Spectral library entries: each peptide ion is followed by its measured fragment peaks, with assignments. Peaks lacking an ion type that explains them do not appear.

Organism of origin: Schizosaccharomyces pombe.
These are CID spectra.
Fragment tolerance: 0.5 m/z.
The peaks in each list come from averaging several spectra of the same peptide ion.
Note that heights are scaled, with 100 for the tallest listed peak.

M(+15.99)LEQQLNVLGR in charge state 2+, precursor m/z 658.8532
558.30   100 [y(5)+]
345.30   97 [y(3)+]
1085.50   87 [b(9)+]
927.50   85 [y(8)+]
972.50   79 [b(8)+]
646.30   73 [b(5)+]
1056.50   68 [y(9)+]
232.30   64 [y(2)+]
799.60   57 [y(7)+]
671.50   57 [y(6)+]
444.40   48 [y(4)+]
647.30   40 [b(5)+ isotope]
759.40   37 [b(6)+]
390.20   35 [b(3)+]
955.50   33 [b(8)-NH3+]
1068.50   32 [b(9)-NH3+]
1057.60   25 [y(9)+ isotope]
873.60   25 [b(7)+]
261.20   25 [b(2)+]
973.40   21 [b(8)+ isotope]
742.50   21 [b(6)-NH3+]
1086.50   20 [b(9)+ isotope]
518.20   19 [b(4)+]
910.50   18 [y(8)-NH3+]
928.60   17 [y(8)+ isotope]
ID confidence: 0.99

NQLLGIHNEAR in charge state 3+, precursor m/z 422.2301
511.90   100 [y(9)++]
455.40   37 [y(8)++]
398.80   15 [y(7)++]
243.10   10 [b(2)+]
313.70   8 [y(5)++]
226.10   6 [b(2)-NH3+]
356.20   6 [b(3)+]
489.20   5 [y(4)+]
246.20   5 [y(2)+]
626.40   2 [y(5)+]
370.40   2 [y(6)++]
490.30   1 [y(4)+ isotope]
357.20   1 [b(3)+ isotope]
ID confidence: 0.99

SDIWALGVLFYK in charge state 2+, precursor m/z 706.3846
457.20   100 [y(3)+]
955.40   92 [b(9)+]
726.30   87 [y(6)+]
686.40   73 [b(6)+]
668.30   42 [b(6)-H2O+]
910.50   39 [y(8)+]
839.40   37 [y(7)+]
570.30   35 [y(4)+]
1096.50   30 [y(9)+]
1102.50   28 [b(10)+]
669.30   20 [y(5)+]
573.20   20 [b(5)+]
1265.60   19 [b(11)+]
687.40   15 [b(6)+ isotope]
555.10   14 [b(5)-H2O+]
911.60   13 [y(8)+ isotope]
937.40   13 [b(9)-H2O+]
1266.50   11 [b(11)+ isotope]
1097.40   11 [y(9)+ isotope]
697.40   10 [precursor-H2O++]
743.20   10 [b(7)+]
502.00   9 [b(4)+]
571.40   9 [y(4)+ isotope]
574.30   9 [b(5)+ isotope]
ID confidence: 0.99

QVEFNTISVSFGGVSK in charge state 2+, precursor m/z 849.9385
867.50   100 [y(9)+]
681.40   97 [y(7)+]
814.40   43 [b(7)-H2O+]
980.60   38 [y(10)+]
1471.70   31 [y(14)+]
1081.60   30 [y(11)+]
780.50   28 [y(8)+]
868.60   28 [y(9)+ isotope]
1195.60   26 [y(12)+]
702.40   22 [b(6)-NH3+]
594.30   22 [y(6)+]
1342.60   16 [y(13)+]
682.30   15 [y(7)+ isotope]
447.30   13 [y(5)+]
1196.50   13 [y(12)+ isotope]
981.70   13 [y(10)+ isotope]
701.30   11 [b(6)-H2O+]
1472.60   10 [y(14)+ isotope]
1018.40   10 [b(9)+]
1087.50   10 [b(10)-H2O+]
902.50   9 [b(8)-NH3+]
1343.70   9 [y(13)+ isotope]
1082.60   8 [y(11)+ isotope]
600.40   8 [b(5)-H2O+]
595.30   8 [y(6)+ isotope]
781.60   7 [y(8)+ isotope]
486.30   7 [b(4)-H2O+]
1178.60   7 [y(12)-NH3+]
703.40   7 [b(6)-NH3+ isotope]
ID confidence: 0.99

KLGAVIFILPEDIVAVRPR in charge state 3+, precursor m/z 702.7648
989.80   100 [y(18)++]
933.00   91 [y(17)++]
819.70   71 [y(14)++]
763.10   50 [y(13)++]
869.20   36 [y(15)++]
576.50   20 [y(10)++]
405.90   19 [y(7)++]
905.00   18 [y(16)++]
632.80   13 [y(11)++]
810.50   10 [y(7)+]
955.60   9 [b(9)+]
582.20   8 [b(6)+ or b(11)-H2O++]
469.20   8 [b(5)+]
598.50   7 [y(5)+]
790.60   6 [b(15)++]
956.50   4 [b(9)+ isotope]
242.30   3 [b(2)+]
ID confidence: 0.99